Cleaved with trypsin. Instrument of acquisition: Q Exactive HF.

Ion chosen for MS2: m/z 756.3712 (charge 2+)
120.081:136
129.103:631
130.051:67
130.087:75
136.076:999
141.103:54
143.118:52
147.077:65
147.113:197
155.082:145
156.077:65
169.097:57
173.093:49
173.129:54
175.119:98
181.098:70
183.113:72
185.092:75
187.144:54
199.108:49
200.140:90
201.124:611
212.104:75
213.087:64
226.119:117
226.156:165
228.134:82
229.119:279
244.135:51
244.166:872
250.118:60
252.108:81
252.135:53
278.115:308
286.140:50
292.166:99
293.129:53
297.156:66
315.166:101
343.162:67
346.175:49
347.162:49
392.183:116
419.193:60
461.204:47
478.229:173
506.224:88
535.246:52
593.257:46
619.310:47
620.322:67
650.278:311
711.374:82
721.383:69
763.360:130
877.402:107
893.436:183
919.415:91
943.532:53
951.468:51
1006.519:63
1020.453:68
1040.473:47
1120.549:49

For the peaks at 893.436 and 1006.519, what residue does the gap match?
The gap equals 113.083 and corresponds to leucine or isoleucine (L/I), which has a residue mass of 113.084.

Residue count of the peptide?
It contains 13 residues.

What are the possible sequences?
DLYNIGDYKADPK (confidence 99%)

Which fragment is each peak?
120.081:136 [unknown]
129.103:631 [y1-H2O]
130.051:67 [unknown]
130.087:75 [y1-NH3]
136.076:999 [imm. Y]
141.103:54 [unknown]
143.118:52 [unknown]
147.077:65 [unknown]
147.113:197 [y1]
155.082:145 [unknown]
156.077:65 [unknown]
169.097:57 [unknown]
173.093:49 [unknown]
173.129:54 [unknown]
175.119:98 [unknown]
181.098:70 [unknown]
183.113:72 [unknown]
185.092:75 [int. DP-CO]
187.144:54 [unknown]
199.108:49 [unknown]
200.140:90 [int. KA]
201.124:611 [a2]
212.104:75 [unknown]
213.087:64 [int. DP]
226.119:117 [unknown]
226.156:165 [y2-H2O]
228.134:82 [int. NI]
229.119:279 [b2]
244.135:51 [unknown]
244.166:872 [y2]
250.118:60 [int. YN-CO]
252.108:81 [unknown]
252.135:53 [unknown]
278.115:308 [int. YN]
286.140:50 [int. IGD]
292.166:99 [int. YK]
293.129:53 [unknown]
297.156:66 [unknown]
315.166:101 [int. KAD]
343.162:67 [unknown]
346.175:49 [unknown]
347.162:49 [unknown]
392.183:116 [b3]
419.193:60 [unknown]
461.204:47 [unknown]
478.229:173 [a4]
506.224:88 [b4]
535.246:52 [unknown]
593.257:46 [unknown]
619.310:47 [b5]
620.322:67 [unknown]
650.278:311 [unknown]
711.374:82 [unknown]
721.383:69 [y6]
763.360:130 [unknown]
877.402:107 [unknown]
893.436:183 [y8]
919.415:91 [unknown]
943.532:53 [unknown]
951.468:51 [unknown]
1006.519:63 [y9]
1020.453:68 [unknown]
1040.473:47 [unknown]
1120.549:49 [unknown]

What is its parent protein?
tripeptidyl-peptidase II (Aud_002213, A0A8H3NLS0, Aspergillus udagawae), residues 220 to 232 (shared; other genes: 3).